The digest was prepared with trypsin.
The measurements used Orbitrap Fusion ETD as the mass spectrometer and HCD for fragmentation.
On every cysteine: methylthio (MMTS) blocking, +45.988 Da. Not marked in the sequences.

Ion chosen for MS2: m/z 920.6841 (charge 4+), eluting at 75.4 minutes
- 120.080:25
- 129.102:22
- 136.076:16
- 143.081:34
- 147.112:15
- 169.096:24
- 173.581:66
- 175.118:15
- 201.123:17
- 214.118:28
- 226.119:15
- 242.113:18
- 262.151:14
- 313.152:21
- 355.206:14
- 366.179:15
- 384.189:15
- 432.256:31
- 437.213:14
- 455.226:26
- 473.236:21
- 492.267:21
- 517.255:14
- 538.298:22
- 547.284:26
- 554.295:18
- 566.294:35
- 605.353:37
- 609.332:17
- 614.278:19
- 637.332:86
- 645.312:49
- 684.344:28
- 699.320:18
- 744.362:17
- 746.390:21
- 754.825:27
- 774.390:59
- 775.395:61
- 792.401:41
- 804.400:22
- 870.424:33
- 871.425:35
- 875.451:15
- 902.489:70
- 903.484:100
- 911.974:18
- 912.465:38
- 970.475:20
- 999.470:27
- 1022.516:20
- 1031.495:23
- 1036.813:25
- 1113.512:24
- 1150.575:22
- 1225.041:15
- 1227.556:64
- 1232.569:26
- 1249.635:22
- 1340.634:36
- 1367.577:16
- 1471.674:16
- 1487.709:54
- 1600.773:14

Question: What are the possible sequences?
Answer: AAATSAVPAPNHQPEVFCNQIFINNEWHDAVSR
Estimated confidence: 99%
Other possibilities: n/a

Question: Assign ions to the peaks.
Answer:
120.080  immonium F
143.081  b(2)
175.118  y(1)
214.118  b(3)
262.151  y(2)
384.189  b(5)-H2O
432.256  y(4)
455.226  b(6)-H2O
473.236  b(6)
517.255  internal PAPNH
547.284  y(5)
554.295  b(7)-H2O
614.278  y(10) 2+
645.312  internal PAPNHQ
684.344  y(6)
744.362  y(12) 2+
870.424  y(7)
871.425  y(7) isotope
999.470  y(8)
1036.813  y(26) 3+
1113.512  y(9)
1227.556  y(10)
1232.569  y(20) 2+
1340.634  y(11)
1487.709  y(12)
1600.773  y(13)

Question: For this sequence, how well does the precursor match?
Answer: m/z calculated: 920.6847. Resulting error: -0.6 ppm.

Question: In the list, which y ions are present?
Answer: y1, y2, y4, y5, y6, y7, y8, y9, y10, y11, y12, y13, y20 and y26.

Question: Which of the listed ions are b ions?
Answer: b2, b3 and b6.